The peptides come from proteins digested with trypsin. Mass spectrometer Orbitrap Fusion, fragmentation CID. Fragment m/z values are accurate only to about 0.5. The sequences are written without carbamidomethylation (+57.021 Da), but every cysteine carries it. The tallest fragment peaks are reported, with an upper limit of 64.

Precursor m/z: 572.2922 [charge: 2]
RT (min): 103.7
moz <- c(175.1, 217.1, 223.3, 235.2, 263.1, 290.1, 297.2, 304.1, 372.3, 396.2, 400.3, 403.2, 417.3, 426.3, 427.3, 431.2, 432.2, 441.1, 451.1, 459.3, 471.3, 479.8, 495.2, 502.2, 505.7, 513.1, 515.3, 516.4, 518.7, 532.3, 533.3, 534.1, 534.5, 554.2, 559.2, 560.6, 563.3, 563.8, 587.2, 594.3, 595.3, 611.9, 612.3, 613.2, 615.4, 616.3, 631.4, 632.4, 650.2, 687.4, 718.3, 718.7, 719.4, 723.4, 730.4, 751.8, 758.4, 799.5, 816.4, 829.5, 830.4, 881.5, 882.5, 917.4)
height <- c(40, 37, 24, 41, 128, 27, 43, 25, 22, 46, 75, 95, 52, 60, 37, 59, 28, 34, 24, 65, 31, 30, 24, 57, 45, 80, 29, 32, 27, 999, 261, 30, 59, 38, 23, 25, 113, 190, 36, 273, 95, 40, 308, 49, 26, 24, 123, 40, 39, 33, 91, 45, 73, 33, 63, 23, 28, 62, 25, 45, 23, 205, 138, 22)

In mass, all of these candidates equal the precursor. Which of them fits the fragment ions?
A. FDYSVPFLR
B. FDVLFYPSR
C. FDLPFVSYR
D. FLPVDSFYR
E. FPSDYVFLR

A. The b and y ions that match come to 10 for A, 5 for B, 5 for C, 2 for D and 2 for E.

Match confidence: 99%
Assigned peaks:
175.1,y1
263.1,b2
417.3,y3-H2O
426.3,b3
495.2,b4-H2O
513.1,b4
515.3,y4-NH3
532.3,y4
533.3,y4 isotope
563.3,p-H2O 2+
594.3,b5-H2O
595.3,b5-H2O isotope
612.3,b5
613.2,b5 isotope
631.4,y5
632.4,y5 isotope
718.3,y6
881.5,y7
882.5,y7 isotope